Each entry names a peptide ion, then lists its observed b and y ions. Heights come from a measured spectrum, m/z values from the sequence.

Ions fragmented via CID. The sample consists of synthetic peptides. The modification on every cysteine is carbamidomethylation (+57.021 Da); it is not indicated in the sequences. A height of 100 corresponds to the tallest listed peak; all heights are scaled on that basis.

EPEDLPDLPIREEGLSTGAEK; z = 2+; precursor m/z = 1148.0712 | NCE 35
505.2617 ... 2 = y5+
584.2562 ... 2 = b5+
592.2937 ... 4 = y6+
705.3777 ... 1 = y7+
750.4069 ... 26 = y14++
762.3992 ... 7 = y8+
796.3359 ... 3 = b7+
807.9203 ... 2 = y15++
856.4467 ... 10 = y16++
891.4418 ... 4 = y9+
909.4200 ... 1 = b8+
912.9887 ... 100 = y17++
970.5022 ... 8 = y18++
1020.4844 ... 1 = y10+
1035.0234 ... 10 = y19++
1075.0184 ... 3 = b20++
1083.5499 ... 37 = y20++
1176.5854 ... 2 = y11+
1386.7223 ... 11 = y13+
1404.7006 ... 1 = b12+
1499.8064 ... 21 = y14+
1533.7432 ... 3 = b13+
1703.8486 ... 3 = b15+
1711.8861 ... 8 = y16+
1824.9702 ... 2 = y17+

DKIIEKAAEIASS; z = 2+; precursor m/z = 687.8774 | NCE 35
244.1292 ... 14 = b2+
264.1190 ... 3 = y3+
357.2133 ... 31 = b3+
364.2211 ... 1 = b6++
377.2031 ... 7 = y4+
435.2582 ... 2 = b8++
453.2324 ... 5 = y9++
470.2973 ... 53 = b4+
499.7795 ... 14 = b9++
506.2457 ... 10 = y5+
556.3215 ... 56 = b10++
566.3164 ... 2 = y11++
591.8401 ... 89 = b11++
599.3399 ... 47 = b5+
630.3639 ... 34 = y12++
635.3561 ... 100 = b12++
648.3199 ... 4 = y7+
727.4349 ... 20 = b6+
776.4149 ... 27 = y8+
798.4720 ... 23 = b7+
869.5091 ... 42 = b8+
905.4575 ... 43 = y9+
998.5517 ... 48 = b9+
1018.5415 ... 61 = y10+
1111.6357 ... 44 = b10+
1131.6256 ... 41 = y11+
1182.6729 ... 22 = b11+

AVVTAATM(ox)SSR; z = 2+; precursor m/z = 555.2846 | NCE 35
171.1128 ... 6 = b2+
175.1190 ... 3 = y1+
262.1510 ... 17 = y2+
270.1812 ... 15 = b3+
349.1830 ... 31 = y3+
371.2289 ... 21 = b4+
420.6976 ... 7 = y8++
442.2660 ... 35 = b5+
470.2318 ... 66 = y9++
496.2184 ... 25 = y4+
513.3031 ... 35 = b6+
597.2661 ... 56 = y5+
614.3508 ... 15 = b7+
668.3032 ... 100 = y6+
739.3403 ... 41 = y7+
761.3862 ... 18 = b8+
840.3880 ... 63 = y8+
848.4182 ... 18 = b9+
935.4503 ... 10 = b10+
939.4564 ... 23 = y9+

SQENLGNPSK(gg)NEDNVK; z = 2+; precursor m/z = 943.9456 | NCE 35
345.1405 ... 2 = b3+
360.2242 ... 10 = y3+
459.1834 ... 5 = b4+
475.2511 ... 9 = y4+
572.2675 ... 23 = b5+
585.2809 ... 2 = b10++
604.2937 ... 9 = y5+
629.2889 ... 4 = b6+
658.3155 ... 2 = y11++
714.8575 ... 3 = y12++
718.3366 ... 28 = y6+
743.3318 ... 15 = b7+
771.8790 ... 13 = y13++
821.3586 ... 2 = b14++
836.4003 ... 20 = y14++
840.3846 ... 2 = b8+
870.8928 ... 11 = b15++
900.4296 ... 5 = y15++
927.4166 ... 18 = b9+
960.4745 ... 6 = y7+
1047.5065 ... 5 = y8+
1144.5593 ... 100 = y9+
1169.5546 ... 12 = b10+
1258.6022 ... 14 = y10+
1283.5974 ... 3 = b11+
1315.6237 ... 42 = y11+
1412.6400 ... 4 = b12+
1428.7078 ... 7 = y12+
1527.6670 ... 7 = b13+
1542.7507 ... 2 = y13+
1641.7100 ... 1 = b14+
1671.7932 ... 2 = y14+
1740.7783 ... 1 = b15+